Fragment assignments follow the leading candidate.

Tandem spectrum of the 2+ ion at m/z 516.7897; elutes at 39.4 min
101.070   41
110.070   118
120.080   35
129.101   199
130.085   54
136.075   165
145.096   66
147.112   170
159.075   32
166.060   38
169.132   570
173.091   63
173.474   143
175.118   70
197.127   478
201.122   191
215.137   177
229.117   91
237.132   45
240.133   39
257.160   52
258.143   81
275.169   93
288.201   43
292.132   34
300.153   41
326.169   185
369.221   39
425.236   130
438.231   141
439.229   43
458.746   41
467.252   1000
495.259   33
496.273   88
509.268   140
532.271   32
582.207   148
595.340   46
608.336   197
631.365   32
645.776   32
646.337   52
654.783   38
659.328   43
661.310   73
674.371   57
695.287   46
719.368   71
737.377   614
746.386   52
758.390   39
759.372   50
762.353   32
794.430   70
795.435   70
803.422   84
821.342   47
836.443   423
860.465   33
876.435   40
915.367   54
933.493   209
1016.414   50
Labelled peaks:
y8²⁺	467.252
y6	737.377
a2	169.132
b2	197.127
y7	836.443
y8	933.493
y1-H2O	129.101
y5	608.336
int(VE-CO)	201.122
int(PVE)	326.169
y1	147.112
imm Y	136.075
y3	438.231
y4	509.268
b4	425.236
y2	275.169
int(VE)	229.117
int(PVEVA)	496.273
y2-NH3	258.143
y6-H2O	719.368
y1-NH3	130.085
y2-H2O	257.160
b6	595.340
int(EVA)	300.153
imm Q	101.070
Candidate: VPVEVAYQK (confident)
Formula: C48H77N11O14
Monoisotopic mass: 1031.5651 Da
Precursor error: -0.3 ppm
Intensity explained: 71%
Bonds covered: 8 of 8
Order not shown by the fragments: none

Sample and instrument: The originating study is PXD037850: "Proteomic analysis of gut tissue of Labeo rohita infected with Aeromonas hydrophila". Source species: Labeo rohita. Recorded for this sample: material: intestine tissue; treatment: vehicle (PBS injection); time: 48 hours post infection. The sample was digested using trypsin. Fragmentation was carried out by HCD, with Orbitrap Fusion as the instrument.